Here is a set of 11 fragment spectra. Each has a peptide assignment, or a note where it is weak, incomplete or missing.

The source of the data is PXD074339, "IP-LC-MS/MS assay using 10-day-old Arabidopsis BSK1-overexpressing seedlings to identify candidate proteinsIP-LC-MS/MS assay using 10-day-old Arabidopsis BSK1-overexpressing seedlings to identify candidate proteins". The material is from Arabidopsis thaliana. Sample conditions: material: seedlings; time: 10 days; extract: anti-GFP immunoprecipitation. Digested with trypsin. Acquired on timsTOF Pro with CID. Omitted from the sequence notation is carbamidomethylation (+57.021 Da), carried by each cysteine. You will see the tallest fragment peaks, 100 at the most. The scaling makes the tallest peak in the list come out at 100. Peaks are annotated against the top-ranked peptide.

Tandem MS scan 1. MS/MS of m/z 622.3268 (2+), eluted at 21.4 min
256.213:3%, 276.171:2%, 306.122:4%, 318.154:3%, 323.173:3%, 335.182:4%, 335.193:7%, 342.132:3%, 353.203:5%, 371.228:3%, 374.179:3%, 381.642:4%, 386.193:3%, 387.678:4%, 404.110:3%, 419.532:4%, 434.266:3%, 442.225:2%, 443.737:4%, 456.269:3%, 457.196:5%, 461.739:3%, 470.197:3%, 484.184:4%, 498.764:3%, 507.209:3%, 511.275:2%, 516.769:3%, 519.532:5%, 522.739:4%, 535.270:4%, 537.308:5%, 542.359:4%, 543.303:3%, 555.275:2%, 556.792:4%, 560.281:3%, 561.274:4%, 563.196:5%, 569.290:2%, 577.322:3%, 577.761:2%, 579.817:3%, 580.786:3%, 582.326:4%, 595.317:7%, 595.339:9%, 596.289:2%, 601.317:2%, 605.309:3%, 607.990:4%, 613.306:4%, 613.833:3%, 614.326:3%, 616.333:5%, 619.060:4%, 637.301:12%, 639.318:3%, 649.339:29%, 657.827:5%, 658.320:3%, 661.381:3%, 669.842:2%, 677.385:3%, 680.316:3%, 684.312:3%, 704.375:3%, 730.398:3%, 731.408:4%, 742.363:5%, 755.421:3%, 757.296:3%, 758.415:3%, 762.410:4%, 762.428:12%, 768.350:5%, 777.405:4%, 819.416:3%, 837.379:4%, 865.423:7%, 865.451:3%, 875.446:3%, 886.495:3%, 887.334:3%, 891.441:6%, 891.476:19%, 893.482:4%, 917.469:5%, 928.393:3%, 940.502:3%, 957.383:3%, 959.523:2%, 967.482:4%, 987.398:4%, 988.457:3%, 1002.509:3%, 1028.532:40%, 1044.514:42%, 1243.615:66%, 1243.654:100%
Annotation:
276.17,y2 +TR
649.34,y5 +PFE
762.41,y6 +L
891.44,y7 +E
1028.53,y8 +H
595.32,b5
535.27,b9^2
335.18,b3-18
Top candidate: SKHELPFETR [90%]

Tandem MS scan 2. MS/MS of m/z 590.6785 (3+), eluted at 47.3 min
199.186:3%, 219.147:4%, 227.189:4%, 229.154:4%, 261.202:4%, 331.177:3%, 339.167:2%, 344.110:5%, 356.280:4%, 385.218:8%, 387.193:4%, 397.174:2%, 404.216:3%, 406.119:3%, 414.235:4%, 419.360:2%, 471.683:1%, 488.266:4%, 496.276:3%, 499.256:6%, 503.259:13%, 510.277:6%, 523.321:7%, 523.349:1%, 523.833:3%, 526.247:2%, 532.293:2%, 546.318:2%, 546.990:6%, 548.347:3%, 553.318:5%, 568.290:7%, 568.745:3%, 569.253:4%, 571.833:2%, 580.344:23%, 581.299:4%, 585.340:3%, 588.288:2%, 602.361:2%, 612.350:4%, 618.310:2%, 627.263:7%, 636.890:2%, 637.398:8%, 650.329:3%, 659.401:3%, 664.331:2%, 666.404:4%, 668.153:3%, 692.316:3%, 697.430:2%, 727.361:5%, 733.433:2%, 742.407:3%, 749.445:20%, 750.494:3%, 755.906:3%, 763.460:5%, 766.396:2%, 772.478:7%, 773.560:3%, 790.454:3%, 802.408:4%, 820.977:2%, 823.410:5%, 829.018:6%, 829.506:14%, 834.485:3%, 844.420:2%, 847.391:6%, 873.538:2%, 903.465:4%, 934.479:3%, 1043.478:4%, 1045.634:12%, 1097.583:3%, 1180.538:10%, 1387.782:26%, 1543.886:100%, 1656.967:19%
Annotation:
749.45,y6
1045.63,y9 +PAK
523.32,y9^2
580.34,y10^2 +N
636.89,y11^2 +L
1387.78,y12 +D
1543.89,y14 +GV
1656.97,y15 +I
585.34,y5-17
571.83,y10-17^2
199.19,a2
Top candidate: IIGVDLNPAKFEIGKR [90%]

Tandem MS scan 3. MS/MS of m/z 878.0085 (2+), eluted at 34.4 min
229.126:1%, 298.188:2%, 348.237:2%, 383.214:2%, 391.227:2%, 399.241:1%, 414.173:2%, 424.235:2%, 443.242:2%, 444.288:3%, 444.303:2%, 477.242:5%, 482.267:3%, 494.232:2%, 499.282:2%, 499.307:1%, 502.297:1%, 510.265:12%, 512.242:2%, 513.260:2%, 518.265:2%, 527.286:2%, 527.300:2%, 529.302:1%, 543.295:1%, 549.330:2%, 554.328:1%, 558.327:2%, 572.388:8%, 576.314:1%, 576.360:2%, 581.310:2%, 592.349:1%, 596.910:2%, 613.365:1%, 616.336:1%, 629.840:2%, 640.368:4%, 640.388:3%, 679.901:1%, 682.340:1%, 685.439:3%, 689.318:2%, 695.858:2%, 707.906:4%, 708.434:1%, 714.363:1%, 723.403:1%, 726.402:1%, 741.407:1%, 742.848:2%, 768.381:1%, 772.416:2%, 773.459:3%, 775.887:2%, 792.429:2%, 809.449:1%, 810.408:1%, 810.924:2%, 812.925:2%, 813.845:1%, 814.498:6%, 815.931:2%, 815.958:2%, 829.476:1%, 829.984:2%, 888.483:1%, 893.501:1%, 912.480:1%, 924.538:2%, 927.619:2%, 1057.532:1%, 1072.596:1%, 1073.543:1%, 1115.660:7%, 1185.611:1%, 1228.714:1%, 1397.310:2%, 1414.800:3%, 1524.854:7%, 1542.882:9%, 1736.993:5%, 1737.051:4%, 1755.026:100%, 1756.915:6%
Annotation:
444.29,y4
572.39,y5 +K
814.50,y7 +NQ
1115.66,y10 +TSL
558.33,y10^2
1228.71,y11 +L
1414.80,y13 +GE
707.91,y13^2
1542.88,y14 +Q
527.29,b5
640.37,b6 +L
741.41,b7 +T
499.28,y9-17^2
549.33,y10-18^2
1524.85,y14-18
510.27,b5-17
723.40,b7-18
Top candidate: VIQGELTSLNQKPSLK [90%]

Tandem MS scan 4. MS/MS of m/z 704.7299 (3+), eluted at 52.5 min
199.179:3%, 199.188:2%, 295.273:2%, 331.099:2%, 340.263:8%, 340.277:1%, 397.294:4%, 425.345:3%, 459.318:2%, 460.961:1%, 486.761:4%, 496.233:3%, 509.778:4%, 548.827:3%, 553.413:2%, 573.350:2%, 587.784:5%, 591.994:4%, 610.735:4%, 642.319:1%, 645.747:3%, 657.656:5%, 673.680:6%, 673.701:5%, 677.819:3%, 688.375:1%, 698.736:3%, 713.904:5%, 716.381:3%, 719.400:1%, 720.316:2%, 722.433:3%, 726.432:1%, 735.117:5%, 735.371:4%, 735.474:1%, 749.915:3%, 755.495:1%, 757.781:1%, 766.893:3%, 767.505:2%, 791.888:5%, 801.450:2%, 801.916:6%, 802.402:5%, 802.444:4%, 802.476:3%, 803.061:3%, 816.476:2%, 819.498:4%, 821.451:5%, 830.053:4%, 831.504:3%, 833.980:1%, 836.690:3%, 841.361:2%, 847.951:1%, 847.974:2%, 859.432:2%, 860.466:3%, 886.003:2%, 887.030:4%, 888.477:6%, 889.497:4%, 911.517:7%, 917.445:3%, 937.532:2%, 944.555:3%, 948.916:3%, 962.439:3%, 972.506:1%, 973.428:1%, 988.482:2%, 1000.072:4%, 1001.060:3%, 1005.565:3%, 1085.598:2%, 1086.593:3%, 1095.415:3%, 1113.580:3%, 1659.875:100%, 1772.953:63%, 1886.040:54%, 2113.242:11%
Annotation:
573.35,y5
688.38,y6 +D
801.45,y7 +L
801.92,y14^2
1659.88,y15 +G
1772.95,y16 +L
1886.04,y17 +I
1000.07,y18^2 +L
340.26,b3 +ILI
199.18,a2
698.74,prec-18^3
Top candidate: ILILGATNRPFDLDDAVIR [90%]

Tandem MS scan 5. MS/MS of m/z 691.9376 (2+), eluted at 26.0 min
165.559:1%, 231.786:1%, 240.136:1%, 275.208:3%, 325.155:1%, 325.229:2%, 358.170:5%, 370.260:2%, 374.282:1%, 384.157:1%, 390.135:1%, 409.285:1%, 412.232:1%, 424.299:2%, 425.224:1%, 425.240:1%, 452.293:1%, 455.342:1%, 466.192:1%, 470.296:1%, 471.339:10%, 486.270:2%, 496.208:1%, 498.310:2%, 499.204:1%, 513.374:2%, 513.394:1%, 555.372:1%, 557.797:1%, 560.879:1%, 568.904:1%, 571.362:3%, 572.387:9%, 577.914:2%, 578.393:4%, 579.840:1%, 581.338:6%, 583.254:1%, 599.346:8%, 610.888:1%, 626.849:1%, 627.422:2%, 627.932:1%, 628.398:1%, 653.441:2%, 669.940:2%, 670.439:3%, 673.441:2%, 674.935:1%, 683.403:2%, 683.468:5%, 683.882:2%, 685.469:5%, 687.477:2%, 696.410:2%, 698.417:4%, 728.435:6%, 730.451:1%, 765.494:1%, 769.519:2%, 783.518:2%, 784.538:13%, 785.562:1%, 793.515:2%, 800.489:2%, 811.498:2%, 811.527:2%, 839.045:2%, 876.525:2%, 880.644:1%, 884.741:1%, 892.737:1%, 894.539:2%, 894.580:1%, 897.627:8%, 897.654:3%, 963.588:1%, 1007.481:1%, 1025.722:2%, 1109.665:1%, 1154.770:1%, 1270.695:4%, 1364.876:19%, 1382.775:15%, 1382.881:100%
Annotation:
275.21,y2 +KK
374.28,y3 +V
471.34,y4 +P
572.39,y5 +T
685.47,y6 +I
784.54,y7 +V
897.63,y8 +L
1025.72,y9 +K
1154.77,y10 +E
627.42,y11^2 +V
358.17,b3 +EVE
486.27,b4 +K
599.35,b5 +L
698.42,b6 +V
811.50,b7 +I
581.34,b5-18
894.54,b8-18
1382.88,prec
325.23,PVK internal
Top candidate: EVEKLVITPVKK [99%]

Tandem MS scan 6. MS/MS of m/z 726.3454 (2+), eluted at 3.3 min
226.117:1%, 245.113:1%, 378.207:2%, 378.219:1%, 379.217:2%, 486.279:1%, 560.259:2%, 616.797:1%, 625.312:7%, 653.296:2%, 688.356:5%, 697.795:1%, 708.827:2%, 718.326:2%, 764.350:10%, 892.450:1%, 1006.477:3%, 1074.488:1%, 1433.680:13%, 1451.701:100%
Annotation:
378.21,y4
764.35,y8
892.45,y9 +K
1006.48,y10 +N
625.31,y12^2 +KD
560.26,b5
688.36,b6 +K
1074.49,b10
653.30,b13^2 +SGS
616.80,y12-17^2
1451.70,prec
Top candidate: AMKDNKPSSDSGSK [90%]

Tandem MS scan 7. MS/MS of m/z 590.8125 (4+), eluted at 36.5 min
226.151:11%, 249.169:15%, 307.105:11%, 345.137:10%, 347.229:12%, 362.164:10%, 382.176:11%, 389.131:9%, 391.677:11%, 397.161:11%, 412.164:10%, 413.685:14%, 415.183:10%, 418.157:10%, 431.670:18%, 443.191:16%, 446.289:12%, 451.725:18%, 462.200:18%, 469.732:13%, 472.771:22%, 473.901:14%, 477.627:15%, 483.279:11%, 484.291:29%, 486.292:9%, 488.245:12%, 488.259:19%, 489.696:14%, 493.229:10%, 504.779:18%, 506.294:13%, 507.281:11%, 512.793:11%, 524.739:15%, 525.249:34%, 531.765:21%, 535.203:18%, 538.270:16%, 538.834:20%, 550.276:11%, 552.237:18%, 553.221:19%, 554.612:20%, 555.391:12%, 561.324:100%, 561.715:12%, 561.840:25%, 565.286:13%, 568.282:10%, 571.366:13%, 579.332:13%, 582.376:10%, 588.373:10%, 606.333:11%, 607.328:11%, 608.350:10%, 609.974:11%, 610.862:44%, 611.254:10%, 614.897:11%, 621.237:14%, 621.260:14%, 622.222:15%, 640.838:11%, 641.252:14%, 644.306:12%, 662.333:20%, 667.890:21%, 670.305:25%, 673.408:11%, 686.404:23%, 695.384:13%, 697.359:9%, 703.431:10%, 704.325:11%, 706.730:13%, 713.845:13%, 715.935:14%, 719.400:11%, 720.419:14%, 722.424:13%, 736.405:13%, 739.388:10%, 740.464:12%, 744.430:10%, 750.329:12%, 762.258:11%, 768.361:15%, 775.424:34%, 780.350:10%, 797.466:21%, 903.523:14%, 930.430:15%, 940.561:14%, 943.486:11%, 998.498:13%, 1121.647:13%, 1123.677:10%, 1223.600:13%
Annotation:
347.23,y3 +VTK
588.37,y6 +AGI
484.29,y9^2 +HEI
512.79,y10^2 +G
1121.65,y11 +P
561.32,y11^2
610.86,y12^2 +V
715.94,y14^2 +PL
477.63,y14^3
797.47,y15^2 +Y
706.73,y20^3
930.43,b8
697.36,b13^2
362.16,b3-18
535.20,b5-17
621.24,b6-18
622.22,b6-17
750.33,b7-17
998.50,b19-18^2
Top candidate: NQHGDSKYPLVPGHEIAGIVTK [90%]

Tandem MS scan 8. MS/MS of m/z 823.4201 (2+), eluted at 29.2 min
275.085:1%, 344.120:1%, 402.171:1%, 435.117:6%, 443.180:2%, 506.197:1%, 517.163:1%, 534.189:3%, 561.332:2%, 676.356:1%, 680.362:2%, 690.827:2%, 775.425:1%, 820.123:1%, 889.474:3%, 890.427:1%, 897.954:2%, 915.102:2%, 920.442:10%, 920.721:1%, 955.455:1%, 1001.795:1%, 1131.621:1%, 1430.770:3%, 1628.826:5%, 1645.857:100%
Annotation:
676.36,y6
775.43,y7 +V
680.36,y12^2
1430.77,y13 +A
Top candidate: SQADINKNVDMIAAR [90%]

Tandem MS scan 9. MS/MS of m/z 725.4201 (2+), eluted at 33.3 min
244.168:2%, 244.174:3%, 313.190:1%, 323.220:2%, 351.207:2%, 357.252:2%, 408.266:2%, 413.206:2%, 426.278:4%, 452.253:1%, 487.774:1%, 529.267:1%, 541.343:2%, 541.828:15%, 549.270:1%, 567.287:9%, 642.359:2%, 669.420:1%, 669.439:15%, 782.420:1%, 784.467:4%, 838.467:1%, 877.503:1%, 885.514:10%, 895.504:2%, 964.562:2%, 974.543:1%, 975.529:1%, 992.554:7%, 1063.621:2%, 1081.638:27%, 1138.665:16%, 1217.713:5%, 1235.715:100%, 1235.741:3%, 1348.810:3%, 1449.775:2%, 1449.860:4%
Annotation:
244.17,y2 +PK
357.25,y3 +L
669.44,y6 +PSK
784.47,y7 +D
885.51,y8 +T
1081.64,y10 +PV
1138.67,y11 +G
1235.72,y12 +P
1348.81,y13 +L
1063.62,y10-18
1217.71,y12-18
351.21,b4-18
313.19,PSK internal
413.21,PVTD internal
426.28,PSKL internal
452.25,PGPVT internal
567.29,PGPVTD internal
Top candidate: TLPGPVTDPSKLPK [99%]

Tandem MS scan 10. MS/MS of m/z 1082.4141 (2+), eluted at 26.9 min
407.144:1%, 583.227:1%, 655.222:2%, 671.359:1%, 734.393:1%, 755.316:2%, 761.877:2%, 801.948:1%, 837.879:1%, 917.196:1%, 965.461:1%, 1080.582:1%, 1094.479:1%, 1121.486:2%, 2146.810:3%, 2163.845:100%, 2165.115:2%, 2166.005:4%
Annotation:
1094.48,y8
755.32,y11^2 +WND
Top candidate: CSEDYWNDECNKDCLR [60%]; or none of these [40%]

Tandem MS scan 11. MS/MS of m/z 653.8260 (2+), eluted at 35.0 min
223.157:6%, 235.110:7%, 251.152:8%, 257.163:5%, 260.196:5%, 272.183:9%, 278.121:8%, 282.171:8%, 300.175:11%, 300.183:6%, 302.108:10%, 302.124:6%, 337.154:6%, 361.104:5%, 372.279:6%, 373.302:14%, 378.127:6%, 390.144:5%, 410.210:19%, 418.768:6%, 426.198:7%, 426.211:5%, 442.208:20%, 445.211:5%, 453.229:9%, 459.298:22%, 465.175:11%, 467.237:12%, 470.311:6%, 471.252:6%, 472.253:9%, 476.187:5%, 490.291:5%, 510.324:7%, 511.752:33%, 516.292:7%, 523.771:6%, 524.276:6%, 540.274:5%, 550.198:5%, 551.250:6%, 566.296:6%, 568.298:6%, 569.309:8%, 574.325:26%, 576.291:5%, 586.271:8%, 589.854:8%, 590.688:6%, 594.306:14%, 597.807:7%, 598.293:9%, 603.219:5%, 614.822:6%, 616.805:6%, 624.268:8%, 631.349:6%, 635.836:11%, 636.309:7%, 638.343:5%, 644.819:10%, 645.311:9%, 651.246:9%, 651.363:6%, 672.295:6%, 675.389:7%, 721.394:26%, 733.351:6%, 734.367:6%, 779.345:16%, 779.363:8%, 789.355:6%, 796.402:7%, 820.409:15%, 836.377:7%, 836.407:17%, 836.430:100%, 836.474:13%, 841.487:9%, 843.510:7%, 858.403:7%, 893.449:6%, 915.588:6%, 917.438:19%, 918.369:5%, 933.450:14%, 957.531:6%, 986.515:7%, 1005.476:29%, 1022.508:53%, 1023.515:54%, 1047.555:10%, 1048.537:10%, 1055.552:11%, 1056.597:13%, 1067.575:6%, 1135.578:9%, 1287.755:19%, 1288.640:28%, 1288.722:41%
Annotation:
459.30,y4
574.33,y5 +D
721.39,y6 +F
836.41,y7 +D
1022.51,y8 +W
511.75,y8^2
1135.58,y9 +I
568.30,y9^2
586.27,b5
1005.48,y8-17
616.81,y10-17^2
453.23,b4-18
918.37,b8-17
257.16,a3
644.82,prec-18^2
645.31,prec-17^2
1023.52,y8 13C
Top candidate: GNIWDFDSKPK [99%]